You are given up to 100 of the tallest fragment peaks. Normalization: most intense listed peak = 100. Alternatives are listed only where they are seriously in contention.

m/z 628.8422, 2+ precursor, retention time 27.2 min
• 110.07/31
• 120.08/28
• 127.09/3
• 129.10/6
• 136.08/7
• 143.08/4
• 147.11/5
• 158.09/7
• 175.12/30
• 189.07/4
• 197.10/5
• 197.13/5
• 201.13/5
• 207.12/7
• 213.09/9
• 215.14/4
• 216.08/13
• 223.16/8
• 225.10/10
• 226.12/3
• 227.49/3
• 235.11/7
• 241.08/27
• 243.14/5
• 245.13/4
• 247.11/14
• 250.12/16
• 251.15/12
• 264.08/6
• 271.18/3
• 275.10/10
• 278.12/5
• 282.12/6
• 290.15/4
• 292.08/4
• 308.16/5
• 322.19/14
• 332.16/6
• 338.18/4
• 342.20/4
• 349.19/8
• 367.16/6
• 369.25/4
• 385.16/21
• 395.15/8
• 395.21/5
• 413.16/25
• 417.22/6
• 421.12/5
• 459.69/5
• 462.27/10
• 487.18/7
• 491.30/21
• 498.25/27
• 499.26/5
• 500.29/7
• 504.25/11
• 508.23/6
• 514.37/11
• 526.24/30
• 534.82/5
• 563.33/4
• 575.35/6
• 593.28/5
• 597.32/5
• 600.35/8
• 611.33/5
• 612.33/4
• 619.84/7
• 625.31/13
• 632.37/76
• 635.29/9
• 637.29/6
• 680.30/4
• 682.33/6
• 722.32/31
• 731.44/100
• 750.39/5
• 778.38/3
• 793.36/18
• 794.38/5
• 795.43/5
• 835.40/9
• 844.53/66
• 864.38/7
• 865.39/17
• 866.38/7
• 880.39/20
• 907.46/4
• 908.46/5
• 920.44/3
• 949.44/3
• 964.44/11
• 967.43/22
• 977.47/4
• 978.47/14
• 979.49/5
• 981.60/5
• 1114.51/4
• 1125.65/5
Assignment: MGSHLVGIISSR
Confidence: firm
Monoisotopic mass: 1255.6707 Da
Bond coverage: 10 of 11
Protein: Inosine-5'-monophosphate dehydrogenase 2 (IMPDH2, Q3SWY3)
Taxon: Bos taurus
Residues whose order the peaks leave open: none
Peak assignments: 110.07 Imm-H, 158.09 y1-17, 175.12 y1, 189.07 b2, 201.13 IS internal, 282.12 GSH internal, 332.16 y3-17, 338.18 SHL internal, 349.19 y3, 385.16 a4, 395.15 b4-18, 395.21 GSHL internal, 413.16 b4, 462.27 y4, 491.30 y9^2, 498.25 a5, 508.23 b5-18, 526.24 b5, 534.82 y10^2, 563.33 y11^2, 575.35 y5, 619.84 prec-18^2, 625.31 b6, 632.37 y6, 682.33 b7, 731.44 y7, 795.43 b8, 844.53 y8, 981.60 y9, 1125.65 y11
Looks chimeric with: AAFSSASMSGGAGR (2+, m/z 628.79): 143.08 b2, 290.15 b3, 417.22 y5, 504.25 y6, 635.29 y7, 722.32 y8, 793.36 y9, 880.39 y10, 967.43 y11

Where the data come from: Source species: Bos taurus. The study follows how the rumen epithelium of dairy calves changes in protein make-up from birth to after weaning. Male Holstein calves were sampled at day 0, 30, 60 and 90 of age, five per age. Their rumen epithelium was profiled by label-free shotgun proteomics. Conditions of this sample: strain: Holstein; material: rumen epithelium. Proteins were cut into peptides with trypsin. The instrument was Q Exactive HF, and the fragmentation method was HCD.